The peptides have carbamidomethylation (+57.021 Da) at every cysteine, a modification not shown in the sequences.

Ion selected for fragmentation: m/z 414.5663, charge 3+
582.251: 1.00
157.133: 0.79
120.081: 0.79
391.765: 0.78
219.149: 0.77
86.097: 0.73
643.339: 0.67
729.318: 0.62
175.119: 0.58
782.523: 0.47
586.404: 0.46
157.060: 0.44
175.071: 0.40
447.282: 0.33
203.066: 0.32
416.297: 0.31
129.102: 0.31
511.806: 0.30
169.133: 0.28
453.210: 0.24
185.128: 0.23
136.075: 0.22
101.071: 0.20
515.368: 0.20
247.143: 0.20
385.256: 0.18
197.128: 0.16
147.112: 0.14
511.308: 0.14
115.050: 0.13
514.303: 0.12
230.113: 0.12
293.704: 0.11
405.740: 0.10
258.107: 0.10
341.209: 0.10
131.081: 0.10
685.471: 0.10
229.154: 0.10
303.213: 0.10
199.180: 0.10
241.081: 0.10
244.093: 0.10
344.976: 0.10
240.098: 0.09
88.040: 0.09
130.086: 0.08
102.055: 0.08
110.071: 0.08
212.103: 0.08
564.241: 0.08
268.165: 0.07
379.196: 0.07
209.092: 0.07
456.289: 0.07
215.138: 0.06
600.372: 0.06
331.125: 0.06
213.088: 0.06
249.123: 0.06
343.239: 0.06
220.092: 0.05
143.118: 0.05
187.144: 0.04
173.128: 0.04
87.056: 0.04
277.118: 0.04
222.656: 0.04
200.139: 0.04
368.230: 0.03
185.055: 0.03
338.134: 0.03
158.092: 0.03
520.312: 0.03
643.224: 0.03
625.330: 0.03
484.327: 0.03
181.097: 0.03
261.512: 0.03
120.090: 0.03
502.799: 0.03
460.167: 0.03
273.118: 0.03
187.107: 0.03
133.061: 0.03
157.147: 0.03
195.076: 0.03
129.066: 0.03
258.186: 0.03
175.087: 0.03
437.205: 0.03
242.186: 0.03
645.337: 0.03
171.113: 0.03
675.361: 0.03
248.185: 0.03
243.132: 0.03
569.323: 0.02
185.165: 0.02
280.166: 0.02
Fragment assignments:
175.119: y1
303.213: y2
416.297: y3
515.368: y4
258.186: y4++
586.404: y5
293.704: y5++
685.471: y6
343.239: y6++
782.523: y7
391.765: y7++
456.289: y8++
520.312: y9++
203.066: b2
331.125: b3
460.167: b4
158.092: y1-NH3
200.139: y3-NH3++
447.282: y8-H2O++
511.308: y9-H2O++
511.806: y9-NH3++
185.055: b2-H2O
175.071: a2
268.165: int. PVA
86.097: imm. L/I
88.040: imm. D
101.071: imm. Q
102.055: imm. E
Candidates:
1) SDQEPVAVLKR	99%
PTMs: none
Chemical formula: C53H92N16O18
Calculated mass: 1240.6776 Da
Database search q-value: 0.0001

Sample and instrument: Cleaved with trypsin.